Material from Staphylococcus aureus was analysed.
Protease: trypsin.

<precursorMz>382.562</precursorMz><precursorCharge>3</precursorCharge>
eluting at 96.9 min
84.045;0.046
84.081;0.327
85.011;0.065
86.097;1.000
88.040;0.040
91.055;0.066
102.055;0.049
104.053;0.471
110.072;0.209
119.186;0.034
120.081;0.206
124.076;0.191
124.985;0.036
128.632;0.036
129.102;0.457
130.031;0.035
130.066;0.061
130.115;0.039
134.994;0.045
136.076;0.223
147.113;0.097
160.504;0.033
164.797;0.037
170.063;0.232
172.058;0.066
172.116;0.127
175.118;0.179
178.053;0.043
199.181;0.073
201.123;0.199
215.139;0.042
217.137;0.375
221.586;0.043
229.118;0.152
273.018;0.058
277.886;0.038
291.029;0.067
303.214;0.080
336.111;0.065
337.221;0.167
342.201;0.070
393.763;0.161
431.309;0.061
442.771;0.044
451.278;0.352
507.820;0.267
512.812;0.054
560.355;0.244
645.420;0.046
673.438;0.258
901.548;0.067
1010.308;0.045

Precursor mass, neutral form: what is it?
The value is 1144.664 Da, the product of (m/z − 1.00728) and 3.

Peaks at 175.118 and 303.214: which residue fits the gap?
Delta = 128.096; match: lysine (K) (residue mass 128.095).

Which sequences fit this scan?
MIDIIEKKR
ID confidence: very high, 99%

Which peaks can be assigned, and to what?
86.10 [immonium L/I], 104.05 [immonium M], 217.14 [a2], 451.28 [y7++], 84.08 [immonium K-NH3], 507.82 [y8++], 673.44 [y5], 560.36 [y4], 201.12 [int ID-CO], 175.12 [y1], 337.22 [y5++], 393.76 [y6++], 229.12 [int ID], 303.21 [y2], 342.20 [int IDI], 901.55 [y7], 431.31 [y3], 102.06 [immonium E], 84.05 [immonium E-H2O], 88.04 [immonium D]

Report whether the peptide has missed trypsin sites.
missed=2; after K7 and K8.

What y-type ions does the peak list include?
y1, y2, y3, y4, y5, y6, y7 and y8.